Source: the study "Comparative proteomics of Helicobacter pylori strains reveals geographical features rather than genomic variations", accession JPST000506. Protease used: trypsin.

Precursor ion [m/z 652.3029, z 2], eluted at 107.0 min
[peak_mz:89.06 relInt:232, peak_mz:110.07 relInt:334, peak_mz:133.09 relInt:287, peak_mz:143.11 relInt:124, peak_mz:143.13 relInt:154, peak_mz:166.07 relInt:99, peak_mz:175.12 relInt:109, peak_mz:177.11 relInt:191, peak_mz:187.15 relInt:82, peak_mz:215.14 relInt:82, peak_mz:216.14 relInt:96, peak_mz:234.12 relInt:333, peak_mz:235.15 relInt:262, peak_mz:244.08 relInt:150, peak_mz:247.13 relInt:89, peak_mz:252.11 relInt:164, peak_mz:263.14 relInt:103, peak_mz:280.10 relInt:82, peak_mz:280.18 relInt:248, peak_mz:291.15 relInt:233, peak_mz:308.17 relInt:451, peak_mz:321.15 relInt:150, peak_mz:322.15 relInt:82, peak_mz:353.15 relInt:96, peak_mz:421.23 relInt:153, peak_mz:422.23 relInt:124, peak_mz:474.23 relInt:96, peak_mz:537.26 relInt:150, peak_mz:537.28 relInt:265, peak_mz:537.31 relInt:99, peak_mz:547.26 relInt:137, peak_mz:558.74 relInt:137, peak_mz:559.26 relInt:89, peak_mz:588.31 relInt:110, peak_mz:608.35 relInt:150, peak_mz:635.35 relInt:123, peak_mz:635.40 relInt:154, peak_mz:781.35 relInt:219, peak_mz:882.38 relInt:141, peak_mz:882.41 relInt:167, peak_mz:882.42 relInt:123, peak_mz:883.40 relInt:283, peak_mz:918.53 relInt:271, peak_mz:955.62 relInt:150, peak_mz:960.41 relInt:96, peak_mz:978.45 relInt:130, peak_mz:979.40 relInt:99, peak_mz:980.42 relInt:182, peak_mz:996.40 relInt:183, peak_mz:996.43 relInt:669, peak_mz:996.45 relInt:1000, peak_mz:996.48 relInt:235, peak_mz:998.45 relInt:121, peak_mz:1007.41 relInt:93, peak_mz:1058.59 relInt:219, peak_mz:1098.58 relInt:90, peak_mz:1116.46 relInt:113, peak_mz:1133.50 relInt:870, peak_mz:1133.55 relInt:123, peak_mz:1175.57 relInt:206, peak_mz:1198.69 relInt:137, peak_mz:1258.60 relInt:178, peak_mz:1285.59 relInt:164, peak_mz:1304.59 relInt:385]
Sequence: (+57.02)-IHNTEDGFASR
Assignment confidence: weak
Also possible: IH(+57.02)NTEDGFASR, very weak
Matched peaks under the best match: 110.07 H immonium, 175.12 y1+, 280.18 a2+, 308.17 b2+, 422.23 b3+, 537.28 y5+, 558.74 y10-NH3++, 781.35 y7+, 882.41 y8+, 978.45 y9-H2O+, 979.40 y9-NH3+, 996.43 y9+, 1116.46 y10-NH3+, 1133.50 y10+